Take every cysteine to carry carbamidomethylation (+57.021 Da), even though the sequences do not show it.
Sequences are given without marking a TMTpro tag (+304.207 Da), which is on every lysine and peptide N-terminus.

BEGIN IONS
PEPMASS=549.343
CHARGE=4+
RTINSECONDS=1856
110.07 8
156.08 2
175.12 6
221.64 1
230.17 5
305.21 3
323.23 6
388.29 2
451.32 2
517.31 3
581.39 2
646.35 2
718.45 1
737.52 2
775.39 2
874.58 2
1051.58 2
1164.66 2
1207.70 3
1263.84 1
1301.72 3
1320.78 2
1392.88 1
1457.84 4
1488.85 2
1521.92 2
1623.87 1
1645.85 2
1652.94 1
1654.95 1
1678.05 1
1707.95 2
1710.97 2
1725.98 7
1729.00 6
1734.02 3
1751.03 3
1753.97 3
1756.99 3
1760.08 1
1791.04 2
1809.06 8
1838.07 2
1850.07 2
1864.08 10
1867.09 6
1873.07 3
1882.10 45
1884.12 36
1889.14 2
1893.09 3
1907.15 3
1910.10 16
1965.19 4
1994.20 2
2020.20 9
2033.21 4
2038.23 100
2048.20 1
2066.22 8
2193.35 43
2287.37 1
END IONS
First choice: KHLKEETQLR
ID confidence: probable
PTMs: only the fixed ones | Calculated monoisotopic mass: 2193.3415 Da | Cleavages seen: 8 of 9 | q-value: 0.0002 | Protein: Protein RUFY3 (Rufy3, Q5FVJ0) | Residues: 347-356 | Taxon: Rattus norvegicus | Observed mass: 2193.343 Da | Stretches of unproven order: T7-Q8
Annotation:
  110.07 immonium H
  175.12 y1
  305.21 tag ion
  517.31 y4
  646.35 y5
  737.52 b1
  775.39 y6
  874.58 b2
  1207.70 y7
  1320.78 y8
  1457.84 y9
  1678.05 b6
  1889.14 b8-H2O
  1907.15 b8

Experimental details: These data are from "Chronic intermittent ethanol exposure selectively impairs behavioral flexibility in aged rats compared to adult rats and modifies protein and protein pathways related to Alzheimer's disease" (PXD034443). Species: Rattus norvegicus. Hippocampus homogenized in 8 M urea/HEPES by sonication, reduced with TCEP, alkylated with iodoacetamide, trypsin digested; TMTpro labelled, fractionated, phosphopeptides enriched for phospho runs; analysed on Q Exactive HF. Conditions of this sample: material: hippocampus; time: young adult (8 weeks old at start); tmt mix: ethanol gavage and water gavage rats; fraction: 14. The peptides come from proteins digested with trypsin. For these measurements the instrument was Q Exactive HF.